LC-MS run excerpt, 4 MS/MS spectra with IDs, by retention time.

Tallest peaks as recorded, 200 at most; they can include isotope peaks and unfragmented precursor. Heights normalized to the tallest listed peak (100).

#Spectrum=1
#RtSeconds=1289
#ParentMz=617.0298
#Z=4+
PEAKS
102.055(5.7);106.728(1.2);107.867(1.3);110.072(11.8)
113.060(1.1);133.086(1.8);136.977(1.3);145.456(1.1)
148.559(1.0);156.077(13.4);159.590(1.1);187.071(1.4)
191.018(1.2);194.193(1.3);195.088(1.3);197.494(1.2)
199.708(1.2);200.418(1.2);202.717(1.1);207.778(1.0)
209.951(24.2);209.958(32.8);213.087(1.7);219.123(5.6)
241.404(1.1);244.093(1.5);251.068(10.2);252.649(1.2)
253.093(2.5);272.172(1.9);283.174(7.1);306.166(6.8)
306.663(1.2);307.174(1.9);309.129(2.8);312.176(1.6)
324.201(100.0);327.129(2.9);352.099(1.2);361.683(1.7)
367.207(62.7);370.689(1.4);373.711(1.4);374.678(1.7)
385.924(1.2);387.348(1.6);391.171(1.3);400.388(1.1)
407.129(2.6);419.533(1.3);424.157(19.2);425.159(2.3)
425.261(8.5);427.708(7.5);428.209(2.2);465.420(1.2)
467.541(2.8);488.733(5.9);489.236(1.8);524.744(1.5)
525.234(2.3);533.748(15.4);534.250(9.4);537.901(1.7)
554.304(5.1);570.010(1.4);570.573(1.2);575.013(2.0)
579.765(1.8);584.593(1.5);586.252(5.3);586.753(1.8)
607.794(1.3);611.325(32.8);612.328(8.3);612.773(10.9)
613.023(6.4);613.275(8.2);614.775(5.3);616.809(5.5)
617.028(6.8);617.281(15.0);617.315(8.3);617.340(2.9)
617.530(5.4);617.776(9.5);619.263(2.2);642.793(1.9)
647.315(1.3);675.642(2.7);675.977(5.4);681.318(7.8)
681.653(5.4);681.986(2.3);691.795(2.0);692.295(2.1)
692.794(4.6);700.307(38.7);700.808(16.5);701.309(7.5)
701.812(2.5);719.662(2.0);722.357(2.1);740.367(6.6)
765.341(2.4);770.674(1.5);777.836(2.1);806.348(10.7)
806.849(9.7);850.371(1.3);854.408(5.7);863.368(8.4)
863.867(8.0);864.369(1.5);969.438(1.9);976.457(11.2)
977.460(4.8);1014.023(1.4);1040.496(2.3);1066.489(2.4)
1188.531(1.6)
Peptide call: NGHDPGRGHQDLDPDNEGELRH
Chance of being right: 0.99
Calculated monoisotopic mass: 2464.0864 Da; Error: +1.5 ppm; Matched intensity: 52%
Marked peaks: E immonium = 102.055; H immonium = 110.072; y1 = 156.077; int EG = 187.071; int GH = 195.088; int DP = 213.087; int QD = 244.093; int HD = 253.093; y5²⁺ = 306.166; b3 = 309.129; y2 = 312.176; int PDN = 327.129; y6-H2O²⁺ = 361.683; y6²⁺ = 370.689; b11³⁺ = 391.171; b4-NH3 = 407.129; b4 = 424.157; b4 M+1 = 425.159; y3 = 425.261; y7²⁺ = 427.708; y7²⁺ M+1 = 428.209; y9-H2O²⁺ = 524.744; y9-NH3²⁺ = 525.234; y9²⁺ = 533.748; y9²⁺ M+1 = 534.250; b15³⁺ = 537.901; y4 = 554.304; b11²⁺ = 586.252; b11²⁺ M+1 = 586.753; y5 = 611.325; y5 M+1 = 612.328; prec-NH3⁴⁺ = 612.773; prec-NH3⁴⁺ M+1 = 613.023; prec-NH3⁴⁺ M+2 = 613.275; prec⁴⁺ = 617.028; prec⁴⁺ M+1 = 617.281; prec⁴⁺ M+2 = 617.530; prec⁴⁺ M+3 = 617.776; b12²⁺ = 642.793; y18³⁺ = 681.318; y18³⁺ M+1 = 681.653; y18³⁺ M+2 = 681.986; b13-NH3²⁺ = 691.795; b13-NH3²⁺ M+1 = 692.295; b13²⁺ = 700.307; b13²⁺ M+1 = 700.808; b13²⁺ M+2 = 701.309; b13²⁺ M+3 = 701.812; y19³⁺ = 719.662; y6-H2O = 722.357; y6 = 740.367; y20³⁺ = 765.341; b21³⁺ = 770.674; b15²⁺ = 806.348; b15²⁺ M+1 = 806.849; y7 = 854.408; b16²⁺ = 863.368; b16²⁺ M+1 = 863.867; b16²⁺ M+2 = 864.369; y8 = 969.438; y9 = 1066.489

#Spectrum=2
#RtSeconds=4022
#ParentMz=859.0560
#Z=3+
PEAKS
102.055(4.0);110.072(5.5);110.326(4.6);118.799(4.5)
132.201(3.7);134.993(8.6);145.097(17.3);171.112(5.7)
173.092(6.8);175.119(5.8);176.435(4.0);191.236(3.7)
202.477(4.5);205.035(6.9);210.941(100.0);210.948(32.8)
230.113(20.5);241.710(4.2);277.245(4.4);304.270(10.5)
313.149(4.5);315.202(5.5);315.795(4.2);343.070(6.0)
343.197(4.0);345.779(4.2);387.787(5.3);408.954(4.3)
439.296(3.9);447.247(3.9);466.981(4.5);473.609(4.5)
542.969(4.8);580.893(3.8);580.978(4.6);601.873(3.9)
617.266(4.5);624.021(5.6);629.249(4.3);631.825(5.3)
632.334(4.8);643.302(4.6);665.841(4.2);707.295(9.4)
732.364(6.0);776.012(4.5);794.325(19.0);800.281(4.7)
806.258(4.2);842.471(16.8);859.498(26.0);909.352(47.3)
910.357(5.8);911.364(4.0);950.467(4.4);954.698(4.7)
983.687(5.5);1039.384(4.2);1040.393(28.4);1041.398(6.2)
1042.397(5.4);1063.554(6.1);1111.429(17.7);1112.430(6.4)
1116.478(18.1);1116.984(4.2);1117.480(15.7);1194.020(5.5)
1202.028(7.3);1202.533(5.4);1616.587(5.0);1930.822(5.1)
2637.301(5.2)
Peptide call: TAGINADGHLINTGQAMDSSDNSER via the M+1 peak
Chance of being right: 0.90
Calculated monoisotopic mass: 2573.1412 Da; Matched intensity: 39%
Marked peaks: E immonium = 102.055; H immonium = 110.072; a2 = 145.097; b2 = 173.092; y1 = 175.119; b3 = 230.113; a4 = 315.202; b4 = 343.197; b7 = 643.302; y6 = 707.295; b15²⁺ = 732.364; y7 = 794.325; y8 = 909.352; y8 M+1 = 910.357; y8 M+2 = 911.364; b10 = 950.467; y9 = 1040.393; y9 M+1 = 1041.398; y9 M+2 = 1042.397; b11 = 1063.554; y10 = 1111.429; y10 M+1 = 1112.430; y21²⁺ = 1116.478; y21²⁺ M+1 = 1116.984

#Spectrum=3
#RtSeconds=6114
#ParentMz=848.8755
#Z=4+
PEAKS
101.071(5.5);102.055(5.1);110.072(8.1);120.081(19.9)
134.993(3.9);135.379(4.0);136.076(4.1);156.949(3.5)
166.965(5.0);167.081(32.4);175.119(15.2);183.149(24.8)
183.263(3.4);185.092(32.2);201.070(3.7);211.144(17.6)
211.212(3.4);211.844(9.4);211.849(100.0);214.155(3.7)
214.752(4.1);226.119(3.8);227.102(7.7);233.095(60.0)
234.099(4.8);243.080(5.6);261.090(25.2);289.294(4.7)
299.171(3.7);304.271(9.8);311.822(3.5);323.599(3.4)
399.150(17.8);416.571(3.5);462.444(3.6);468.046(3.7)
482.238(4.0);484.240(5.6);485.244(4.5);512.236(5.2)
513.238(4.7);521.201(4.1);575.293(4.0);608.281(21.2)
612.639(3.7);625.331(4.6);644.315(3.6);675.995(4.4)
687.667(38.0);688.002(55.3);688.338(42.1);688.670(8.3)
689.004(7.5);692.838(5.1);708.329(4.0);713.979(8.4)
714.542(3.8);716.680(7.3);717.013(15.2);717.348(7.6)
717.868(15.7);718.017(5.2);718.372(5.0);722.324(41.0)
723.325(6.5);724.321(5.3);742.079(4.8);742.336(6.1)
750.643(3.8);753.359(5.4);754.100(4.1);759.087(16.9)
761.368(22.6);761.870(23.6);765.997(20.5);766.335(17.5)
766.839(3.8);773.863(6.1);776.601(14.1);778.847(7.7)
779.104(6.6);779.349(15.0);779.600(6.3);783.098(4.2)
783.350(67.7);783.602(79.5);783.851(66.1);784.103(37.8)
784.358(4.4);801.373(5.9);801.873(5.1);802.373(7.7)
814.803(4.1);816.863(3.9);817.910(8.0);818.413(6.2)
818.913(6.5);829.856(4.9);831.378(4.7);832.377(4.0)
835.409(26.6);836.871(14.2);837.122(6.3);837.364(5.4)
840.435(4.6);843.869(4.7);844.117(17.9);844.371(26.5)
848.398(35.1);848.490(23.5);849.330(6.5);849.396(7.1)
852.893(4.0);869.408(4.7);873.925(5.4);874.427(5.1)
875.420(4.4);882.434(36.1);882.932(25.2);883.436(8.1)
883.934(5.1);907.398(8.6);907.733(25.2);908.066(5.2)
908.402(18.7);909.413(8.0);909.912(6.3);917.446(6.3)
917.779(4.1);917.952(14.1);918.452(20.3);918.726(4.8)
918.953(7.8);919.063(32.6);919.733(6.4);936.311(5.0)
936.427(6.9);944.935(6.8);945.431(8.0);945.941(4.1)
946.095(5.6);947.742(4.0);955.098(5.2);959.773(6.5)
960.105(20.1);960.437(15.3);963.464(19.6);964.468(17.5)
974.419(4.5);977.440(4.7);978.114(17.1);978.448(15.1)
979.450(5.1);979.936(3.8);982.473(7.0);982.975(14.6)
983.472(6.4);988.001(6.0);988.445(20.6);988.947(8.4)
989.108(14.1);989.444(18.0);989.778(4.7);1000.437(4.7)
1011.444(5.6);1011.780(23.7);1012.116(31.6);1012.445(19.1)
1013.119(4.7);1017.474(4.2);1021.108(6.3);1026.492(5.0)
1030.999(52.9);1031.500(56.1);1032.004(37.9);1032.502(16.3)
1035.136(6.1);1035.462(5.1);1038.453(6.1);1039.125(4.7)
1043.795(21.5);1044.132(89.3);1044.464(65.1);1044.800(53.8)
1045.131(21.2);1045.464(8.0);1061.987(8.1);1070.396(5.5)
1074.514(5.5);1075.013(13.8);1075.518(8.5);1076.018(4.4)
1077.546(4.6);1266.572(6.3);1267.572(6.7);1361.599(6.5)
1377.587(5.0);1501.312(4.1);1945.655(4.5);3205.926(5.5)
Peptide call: M(+15.99)PC(+57.02)PLPC(+57.02)DEESPEAELHNHGIQINSC(+57.02)SVR
Chance of being right: 0.99
Calculated monoisotopic mass: 3391.4690 Da; Error: +1.2 ppm; Matched intensity: 30%
Marked peaks: Q immonium = 101.071; E immonium = 102.055; H immonium = 110.072; y1 = 175.119; int GIQ = 299.171; y8²⁺ = 482.238; y5 = 608.281; y18³⁺ = 687.667; y18³⁺ M+1 = 688.002; y18³⁺ M+2 = 688.338; y18³⁺ M+3 = 688.670; y12²⁺ = 692.838; y19³⁺ = 716.680; y19³⁺ M+1 = 717.013; y19³⁺ M+2 = 717.348; y6 = 722.324; y6 M+1 = 723.325; y13²⁺ = 761.368; y13²⁺ M+1 = 761.870; y14²⁺ = 817.910; y14²⁺ M+1 = 818.413; y14²⁺ M+2 = 818.913; y7 = 835.409; prec-H2O⁴⁺ = 844.371; y15-NH3²⁺ = 873.925; y15-NH3²⁺ M+1 = 874.427; y15²⁺ = 882.434; y15²⁺ M+1 = 882.932; y15²⁺ M+2 = 883.436; y15²⁺ M+3 = 883.934; y16²⁺ = 917.952; y16²⁺ M+1 = 918.452; y16²⁺ M+2 = 918.953; y8 = 963.464; y8 M+1 = 964.468; y17²⁺ = 982.473; y17²⁺ M+1 = 982.975; y17²⁺ M+2 = 983.472; y18²⁺ = 1030.999; y18²⁺ M+1 = 1031.500; y18²⁺ M+2 = 1032.004; y18²⁺ M+3 = 1032.502; y19²⁺ = 1074.514; y19²⁺ M+1 = 1075.013; y19²⁺ M+2 = 1075.518; y19²⁺ M+3 = 1076.018

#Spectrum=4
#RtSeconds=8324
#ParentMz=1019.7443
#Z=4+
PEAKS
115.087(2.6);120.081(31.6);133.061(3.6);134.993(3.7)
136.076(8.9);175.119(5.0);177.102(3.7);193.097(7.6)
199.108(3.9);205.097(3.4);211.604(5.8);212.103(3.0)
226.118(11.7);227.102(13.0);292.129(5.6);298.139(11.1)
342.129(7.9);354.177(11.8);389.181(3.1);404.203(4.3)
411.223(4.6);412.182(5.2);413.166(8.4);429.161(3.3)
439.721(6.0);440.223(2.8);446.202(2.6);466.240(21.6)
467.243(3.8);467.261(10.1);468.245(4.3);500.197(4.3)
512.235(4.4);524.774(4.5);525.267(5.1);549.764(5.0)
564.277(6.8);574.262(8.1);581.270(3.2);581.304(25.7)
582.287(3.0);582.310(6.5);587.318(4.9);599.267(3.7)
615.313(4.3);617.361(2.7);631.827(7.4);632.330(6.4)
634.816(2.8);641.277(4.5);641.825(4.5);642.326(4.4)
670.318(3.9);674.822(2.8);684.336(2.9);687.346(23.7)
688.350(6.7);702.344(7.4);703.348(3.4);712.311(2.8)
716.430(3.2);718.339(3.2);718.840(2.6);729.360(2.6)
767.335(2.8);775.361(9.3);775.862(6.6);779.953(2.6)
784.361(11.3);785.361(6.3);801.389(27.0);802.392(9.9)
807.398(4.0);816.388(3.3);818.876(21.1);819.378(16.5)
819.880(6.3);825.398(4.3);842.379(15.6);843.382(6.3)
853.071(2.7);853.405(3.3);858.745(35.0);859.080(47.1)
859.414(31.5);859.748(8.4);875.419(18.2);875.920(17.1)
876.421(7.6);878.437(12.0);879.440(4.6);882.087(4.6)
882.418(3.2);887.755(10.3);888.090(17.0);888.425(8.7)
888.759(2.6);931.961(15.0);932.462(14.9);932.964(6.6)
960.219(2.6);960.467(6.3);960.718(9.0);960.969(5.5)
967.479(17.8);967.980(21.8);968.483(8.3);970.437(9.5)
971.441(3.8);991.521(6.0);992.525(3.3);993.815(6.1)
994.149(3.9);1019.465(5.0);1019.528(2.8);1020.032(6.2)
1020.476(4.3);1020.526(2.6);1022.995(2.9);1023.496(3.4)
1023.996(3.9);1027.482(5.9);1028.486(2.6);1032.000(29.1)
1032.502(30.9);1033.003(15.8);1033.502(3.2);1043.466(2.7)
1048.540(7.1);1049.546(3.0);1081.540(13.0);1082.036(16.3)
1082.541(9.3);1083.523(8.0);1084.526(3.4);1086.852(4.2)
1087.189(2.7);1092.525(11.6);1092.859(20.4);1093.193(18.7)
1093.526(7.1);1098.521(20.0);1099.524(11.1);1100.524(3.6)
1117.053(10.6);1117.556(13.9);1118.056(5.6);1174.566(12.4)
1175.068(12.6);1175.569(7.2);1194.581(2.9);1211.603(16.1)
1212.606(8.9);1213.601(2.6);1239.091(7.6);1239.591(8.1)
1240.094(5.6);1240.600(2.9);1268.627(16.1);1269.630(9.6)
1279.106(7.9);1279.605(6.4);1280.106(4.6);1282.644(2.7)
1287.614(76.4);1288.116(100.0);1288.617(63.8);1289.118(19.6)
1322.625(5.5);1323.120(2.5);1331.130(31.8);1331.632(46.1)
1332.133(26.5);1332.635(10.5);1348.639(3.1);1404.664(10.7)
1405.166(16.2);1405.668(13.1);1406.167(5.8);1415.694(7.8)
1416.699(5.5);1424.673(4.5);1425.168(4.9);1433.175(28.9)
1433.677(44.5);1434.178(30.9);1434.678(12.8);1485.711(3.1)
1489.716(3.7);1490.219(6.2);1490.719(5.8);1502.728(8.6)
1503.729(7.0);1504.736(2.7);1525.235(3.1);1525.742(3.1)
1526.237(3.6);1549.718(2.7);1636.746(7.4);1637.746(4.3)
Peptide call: GYPQQLNPEALGFSPEDAVEALISNSHQLQGGFDGYAR
Chance of being right: 0.99
Calculated monoisotopic mass: 4074.9348 Da; Error: +3.3 ppm; Matched intensity: 88%
Marked peaks: F immonium = 120.081; Y immonium = 136.076; y1 = 175.119; int GF-CO = 177.102; a2 = 193.097; int PE-CO = 199.108; int GF = 205.097; int NP = 212.103; int PQ = 226.118; int PE = 227.102; int GFS = 292.129; int PEA = 298.139; int PED = 342.129; int PQQ = 354.177; int YPQ = 389.181; int PEAL = 411.223; int NPEA = 412.182; int PEDA = 413.166; int SPED = 429.161; b4 = 446.202; y4 = 466.240; y4 M+1 = 467.243; int PQQL = 467.261; int PEALG = 468.245; int PEDAV = 512.235; b5 = 574.262; y5 = 581.270; int PQQLN = 581.304; int PQQLN M+1 = 582.310; int PEALGF = 615.313; int PEDAVE = 641.277; b6-NH3 = 670.318; y12²⁺ = 674.822; b6 = 687.346; b6 M+1 = 688.350; y13²⁺ = 718.339; y13²⁺ M+1 = 718.840; y14²⁺ = 775.361; y14²⁺ M+1 = 775.862; b7-NH3 = 784.361; b7-NH3 M+1 = 785.361; b7 = 801.389; b7 M+1 = 802.392; y15²⁺ = 818.876; y15²⁺ M+1 = 819.378; y15²⁺ M+2 = 819.880; y8 = 842.379; y8 M+1 = 843.382; y24³⁺ = 858.745; y24³⁺ M+1 = 859.080; y24³⁺ M+2 = 859.414; y24³⁺ M+3 = 859.748; y16²⁺ = 875.419; y16²⁺ M+1 = 875.920; y16²⁺ M+2 = 876.421; y25³⁺ = 887.755; y25³⁺ M+1 = 888.090; y25³⁺ M+2 = 888.425; y25³⁺ M+3 = 888.759; y17²⁺ = 931.961; y17²⁺ M+1 = 932.462; y17²⁺ M+2 = 932.964; y18²⁺ = 967.479; y18²⁺ M+1 = 967.980; y18²⁺ M+2 = 968.483; y9 = 970.437; y9 M+1 = 971.441; y19-H2O²⁺ = 1022.995; y19-H2O²⁺ M+1 = 1023.496; y19-H2O²⁺ M+2 = 1023.996; b9 = 1027.482; b9 M+1 = 1028.486; y19²⁺ = 1032.000; y19²⁺ M+1 = 1032.502; y19²⁺ M+2 = 1033.003; y19²⁺ M+3 = 1033.502; y20²⁺ = 1081.540; y20²⁺ M+1 = 1082.036; y20²⁺ M+2 = 1082.541; y10 = 1083.523; y10 M+1 = 1084.526; y31³⁺ = 1092.525; y31³⁺ M+1 = 1092.859; y31³⁺ M+2 = 1093.193; y31³⁺ M+3 = 1093.526; b10 = 1098.521; b10 M+1 = 1099.524; b10 M+2 = 1100.524; y21²⁺ = 1117.053; y21²⁺ M+1 = 1117.556; y21²⁺ M+2 = 1118.056; y22²⁺ = 1174.566; y22²⁺ M+1 = 1175.068; y22²⁺ M+2 = 1175.569; b11-NH3 = 1194.581; b11 = 1211.603; b11 M+1 = 1212.606; b11 M+2 = 1213.601; y23²⁺ = 1239.091; y23²⁺ M+1 = 1239.591; y23²⁺ M+2 = 1240.094; y23²⁺ M+3 = 1240.600; b12 = 1268.627; b12 M+1 = 1269.630; y24-NH3²⁺ = 1279.106; y24-NH3²⁺ M+1 = 1279.605; y24-NH3²⁺ M+2 = 1280.106; y24²⁺ = 1287.614; y24²⁺ M+1 = 1288.116; y24²⁺ M+2 = 1288.617; y24²⁺ M+3 = 1289.118; y25-NH3²⁺ = 1322.625; y25-NH3²⁺ M+1 = 1323.120; y25²⁺ = 1331.130; y25²⁺ M+1 = 1331.632; y25²⁺ M+2 = 1332.133; y25²⁺ M+3 = 1332.635; y12 = 1348.639; y26²⁺ = 1404.664; y26²⁺ M+1 = 1405.166; y26²⁺ M+2 = 1405.668; y26²⁺ M+3 = 1406.167; b13 = 1415.694; b13 M+1 = 1416.699; b27-NH3²⁺ = 1424.673; b27-NH3²⁺ M+1 = 1425.168; b27²⁺ = 1433.175; b27²⁺ M+1 = 1433.677; b27²⁺ M+2 = 1434.178; b27²⁺ M+3 = 1434.678; b14-NH3 = 1485.711; y28²⁺ = 1489.716; y28²⁺ M+1 = 1490.219; y28²⁺ M+2 = 1490.719; b14 = 1502.728; b14 M+1 = 1503.729; b14 M+2 = 1504.736; y29²⁺ = 1525.235; y29²⁺ M+1 = 1525.742; y29²⁺ M+2 = 1526.237; y14 = 1549.718; y15 = 1636.746; y15 M+1 = 1637.746

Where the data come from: Material from Homo sapiens was analysed. Recorded for this sample: strain: U2OS; material: cells; extract: SUMO-modified peptides enriched; method: Q Exactive HF, unfractionated; fraction: unfractionated. Fragmented using HCD.